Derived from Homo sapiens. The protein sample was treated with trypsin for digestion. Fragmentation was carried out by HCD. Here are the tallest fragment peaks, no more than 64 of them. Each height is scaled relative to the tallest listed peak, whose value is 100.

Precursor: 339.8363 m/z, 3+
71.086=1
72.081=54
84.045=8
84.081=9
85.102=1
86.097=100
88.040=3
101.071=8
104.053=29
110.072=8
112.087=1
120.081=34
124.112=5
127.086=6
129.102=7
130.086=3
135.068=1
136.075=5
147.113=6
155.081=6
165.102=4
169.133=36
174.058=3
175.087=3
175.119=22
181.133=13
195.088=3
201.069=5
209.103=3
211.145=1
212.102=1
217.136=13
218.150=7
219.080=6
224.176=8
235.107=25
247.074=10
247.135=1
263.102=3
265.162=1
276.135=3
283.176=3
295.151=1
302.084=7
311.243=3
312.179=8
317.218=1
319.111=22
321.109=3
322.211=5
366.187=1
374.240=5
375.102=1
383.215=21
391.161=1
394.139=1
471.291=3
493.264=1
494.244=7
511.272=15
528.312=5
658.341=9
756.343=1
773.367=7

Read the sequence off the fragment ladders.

Given a precursor m/z of 339.8363 and a charge of 3+, the neutral mass equals 1016.487 Da.

y fragments, read from the C-terminus, starting with one water and one proton (19.018):
y1 175.119: +156.101 = R
y2 312.179: +137.060 = H
y3 383.215: +71.036 = A
y4 511.272: +128.057 = Q
y5 658.341: +147.069 = F
y6 773.367: +115.026 = D
Spacing between the final y ion and MH+: 244.13 = a gap consistent with F + P, or L/I + M

These singly charged ions give only part of the sequence: [244.13]DFQAHR.

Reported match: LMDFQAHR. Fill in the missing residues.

Gap 244.13 -> LM (244.125)
Calculated mass 1016.486 Da; observed 1016.487 Da.

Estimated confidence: confident, 99%
Identified fragments: Imm-L/I = 86.10; Imm-F = 120.08; Imm-M = 104.05; int DF-CO = 235.11; y1 = 175.12; y3 = 383.22; y4 = 511.27; a2 = 217.14; int MD = 247.07; y5 = 658.34; y2 = 312.18; Imm-Q-NH3 = 84.05; Imm-H = 110.07; Imm-Q = 101.07; y6 = 773.37; y4-NH3 = 494.24; int MD-CO = 219.08; int FQ = 276.14; int AH = 209.10; int DF = 263.10; Imm-D = 88.04; Imm-R-NH3 = 112.09; int DFQ = 391.16; y3-NH3 = 366.19; y6-NH3 = 756.34; y4-H2O = 493.26; y2-NH3 = 295.15